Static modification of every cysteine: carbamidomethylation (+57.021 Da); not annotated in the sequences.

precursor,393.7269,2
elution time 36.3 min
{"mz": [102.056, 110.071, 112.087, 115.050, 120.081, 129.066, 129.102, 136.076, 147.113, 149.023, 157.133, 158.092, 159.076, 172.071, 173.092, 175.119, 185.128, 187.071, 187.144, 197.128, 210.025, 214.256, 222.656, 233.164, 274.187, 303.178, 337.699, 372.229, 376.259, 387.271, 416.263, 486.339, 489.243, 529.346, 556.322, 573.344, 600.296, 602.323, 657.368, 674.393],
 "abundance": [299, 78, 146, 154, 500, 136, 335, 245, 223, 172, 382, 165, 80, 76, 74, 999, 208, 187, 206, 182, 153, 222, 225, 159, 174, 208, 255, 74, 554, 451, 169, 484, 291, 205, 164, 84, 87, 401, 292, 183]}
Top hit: GGGEVIVR
Confidence: 99%
Chemical formula: C33H59N11O11; Matched intensity: 30%; Source protein: RNA 3'-terminal phosphate cyclase (RtcA, Q9D7H3); Position in protein: 164-171; Organism: Mus musculus
Interpreted peaks: 102.06 (immonium E) | 112.09 (immonium R-NH3) | 115.05 (b2+) | 158.09 (y1-NH3+) | 172.07 (b3+) | 175.12 (y1+) | 274.19 (y2+) | 387.27 (y3+) | 486.34 (y4+)

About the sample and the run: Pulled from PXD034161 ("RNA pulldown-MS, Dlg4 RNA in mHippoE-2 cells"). The sample under study is from Mus musculus. Recorded for this sample: strain: mHippoE-2; material: hippocampal cell line lysate; extract: RNA pulldown, streptavidin-agarose, biotin elution. Cleaved with trypsin. Source instrument: Q Exactive HF.